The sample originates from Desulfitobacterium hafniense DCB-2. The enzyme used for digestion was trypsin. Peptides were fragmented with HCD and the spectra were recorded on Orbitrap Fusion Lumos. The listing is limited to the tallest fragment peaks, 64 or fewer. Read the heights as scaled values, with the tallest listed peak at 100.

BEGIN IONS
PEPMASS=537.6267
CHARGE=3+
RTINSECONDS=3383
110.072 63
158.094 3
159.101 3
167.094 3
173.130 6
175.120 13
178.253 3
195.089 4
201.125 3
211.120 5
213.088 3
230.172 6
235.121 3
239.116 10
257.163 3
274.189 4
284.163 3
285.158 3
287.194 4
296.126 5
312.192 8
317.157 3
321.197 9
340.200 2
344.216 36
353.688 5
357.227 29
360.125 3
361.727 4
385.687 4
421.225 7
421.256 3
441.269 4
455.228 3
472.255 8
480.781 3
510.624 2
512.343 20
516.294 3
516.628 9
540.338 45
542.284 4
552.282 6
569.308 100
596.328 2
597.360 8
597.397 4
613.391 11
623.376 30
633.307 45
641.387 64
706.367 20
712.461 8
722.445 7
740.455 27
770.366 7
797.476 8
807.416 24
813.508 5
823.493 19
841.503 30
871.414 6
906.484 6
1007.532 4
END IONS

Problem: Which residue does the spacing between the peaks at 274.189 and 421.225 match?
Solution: A difference of 147.036 is observed; it matches methionine (M) with oxidation, residue mass 147.035.

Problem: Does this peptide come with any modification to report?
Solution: Yes. The peptide carries the following: a TMT 6/10/11-plex tag on the N-terminus and oxidation on M11.

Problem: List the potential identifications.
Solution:
#1 (tmt)-GGPVTVTHPDM(ox)VR, 99%

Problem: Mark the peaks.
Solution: 110.072: immonium H | 158.094: y1-NH3 | 173.130: internal VT-CO | 175.120: y1 | 201.125: internal VT | 211.120: internal TH-CO | 213.088: internal PD | 230.172: tag ion | 235.121: internal HP | 239.116: internal TH | 257.163: y2-NH3 | 274.189: y2 | 285.158: y5-CH4SO²⁺ | 287.194: b1 | 317.157: y5²⁺ | 344.216: b2 | 353.688: y6-CH4SO²⁺ | 357.227: y3-CH4SO | 360.125: internal PDM(ox) | 385.687: y6²⁺ | 421.225: y3 | 441.269: b3 | 472.255: y4-CH4SO | 480.781: b8-H2O²⁺ | 512.343: a4 | 516.294: parent-CH4SO³⁺ | 540.338: b4 | 569.308: y5-CH4SO | 613.391: a5 | 623.376: b5-H2O | 633.307: y5 | 641.387: b5 | 706.367: y6-CH4SO | 712.461: a6 | 722.445: b6-H2O | 740.455: b6 | 770.366: y6 | 807.416: y7-CH4SO | 813.508: a7 | 823.493: b7-H2O | 841.503: b7 | 871.414: y7 | 906.484: y8-CH4SO | 1007.532: y9-CH4SO

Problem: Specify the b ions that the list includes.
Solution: b1, b2, b3, b4, b5, b6 and b7.